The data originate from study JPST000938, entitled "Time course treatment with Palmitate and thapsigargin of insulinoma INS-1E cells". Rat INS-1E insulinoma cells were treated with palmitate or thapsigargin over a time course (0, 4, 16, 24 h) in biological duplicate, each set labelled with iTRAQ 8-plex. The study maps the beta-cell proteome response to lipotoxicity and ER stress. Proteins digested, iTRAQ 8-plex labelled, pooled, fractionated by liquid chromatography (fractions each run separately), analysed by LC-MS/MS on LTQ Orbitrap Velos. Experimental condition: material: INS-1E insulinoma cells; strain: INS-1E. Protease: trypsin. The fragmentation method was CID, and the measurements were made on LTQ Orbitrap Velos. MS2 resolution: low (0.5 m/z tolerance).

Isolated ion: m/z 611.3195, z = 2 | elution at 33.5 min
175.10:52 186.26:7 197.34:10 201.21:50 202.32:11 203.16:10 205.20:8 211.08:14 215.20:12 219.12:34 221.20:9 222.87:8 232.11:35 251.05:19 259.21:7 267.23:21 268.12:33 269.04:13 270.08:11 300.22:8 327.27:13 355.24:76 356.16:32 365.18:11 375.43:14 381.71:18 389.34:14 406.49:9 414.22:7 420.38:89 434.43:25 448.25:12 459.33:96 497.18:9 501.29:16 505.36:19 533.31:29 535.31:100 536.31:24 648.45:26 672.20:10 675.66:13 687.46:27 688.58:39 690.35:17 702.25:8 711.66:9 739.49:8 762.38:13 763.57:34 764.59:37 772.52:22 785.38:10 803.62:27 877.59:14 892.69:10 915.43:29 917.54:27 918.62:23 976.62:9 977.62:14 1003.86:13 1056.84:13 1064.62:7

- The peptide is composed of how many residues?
  The peptide has 8 residues.

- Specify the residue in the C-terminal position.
  R = arginine.

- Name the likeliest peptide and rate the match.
  (+304.21)-DDIDNVAR - secure

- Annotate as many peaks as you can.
  175.10,y1
327.27,y3-18
420.38,b1
459.33,y4
535.31,b2
536.31,b2 13C
648.45,b3
687.46,y6
763.57,b4
877.59,b5
976.62,b6

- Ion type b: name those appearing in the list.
  b1, b2, b3, b4, b5 and b6.

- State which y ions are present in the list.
  y1, y4 and y6.

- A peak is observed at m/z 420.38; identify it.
  What appears at m/z 420.38 is b1, namely the first residue (D), charge 1+.

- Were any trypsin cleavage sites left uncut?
  No, none.